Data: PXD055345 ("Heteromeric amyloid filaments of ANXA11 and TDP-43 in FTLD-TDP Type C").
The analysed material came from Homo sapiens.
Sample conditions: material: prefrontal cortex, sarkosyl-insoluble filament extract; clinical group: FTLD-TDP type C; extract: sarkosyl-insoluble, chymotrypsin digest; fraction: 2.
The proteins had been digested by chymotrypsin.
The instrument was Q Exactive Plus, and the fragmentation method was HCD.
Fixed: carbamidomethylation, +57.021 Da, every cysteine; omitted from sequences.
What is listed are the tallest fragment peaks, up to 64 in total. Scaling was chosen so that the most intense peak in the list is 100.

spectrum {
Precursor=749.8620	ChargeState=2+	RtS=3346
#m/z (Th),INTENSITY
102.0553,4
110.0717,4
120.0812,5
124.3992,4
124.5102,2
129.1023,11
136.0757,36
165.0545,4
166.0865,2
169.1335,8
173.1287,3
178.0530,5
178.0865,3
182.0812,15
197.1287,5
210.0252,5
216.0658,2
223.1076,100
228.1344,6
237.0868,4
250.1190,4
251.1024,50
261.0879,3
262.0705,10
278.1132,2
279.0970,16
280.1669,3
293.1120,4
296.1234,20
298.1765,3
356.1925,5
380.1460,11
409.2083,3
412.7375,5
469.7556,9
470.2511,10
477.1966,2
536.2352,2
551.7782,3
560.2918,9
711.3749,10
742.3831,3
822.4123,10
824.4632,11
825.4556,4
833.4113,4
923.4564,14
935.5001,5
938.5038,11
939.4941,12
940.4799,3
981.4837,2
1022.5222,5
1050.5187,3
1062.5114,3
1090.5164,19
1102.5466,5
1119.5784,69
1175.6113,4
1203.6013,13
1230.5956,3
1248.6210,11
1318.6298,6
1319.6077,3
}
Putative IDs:
1) SYEPVTRQEINY - firm
Modifications: none; Molecular formula: C66H99N17O23; Intensity explained: 73%; Protein match: Disks large homolog 2 (DLG2, Q15700); Residues: 668-679; Taxon: Homo sapiens; Order not fixed by the main ion series: S1-Y2, Q8-E9
Matched peaks: imm. E 102.0553 | imm. Y 136.0757 | int(PV-CO) 169.1335 | y1+ 182.0812 | int(PV) 197.1287 | a2+ 223.1076 | int(IN) 228.1344 | b2+ 251.1024 | y2-H2O+ 278.1132 | y2-NH3+ 279.0970 | int(PVT-H2O) 280.1669 | int(YE) 293.1120 | y2+ 296.1234 | int(PVT) 298.1765 | b3+ 380.1460 | y3+ 409.2083 | b4+ 477.1966 | y9-NH3++ 551.7782 | y9++ 560.2918 | int(PVTRQE) 711.3749 | y6+ 822.4123 | b7+ 833.4113 | y7+ 923.4564 | y8+ 1022.5222 | b9+ 1090.5164 | y9-NH3+ 1102.5466 | y9+ 1119.5784 | a10+ 1175.6113 | b10+ 1203.6013 | y10+ 1248.6210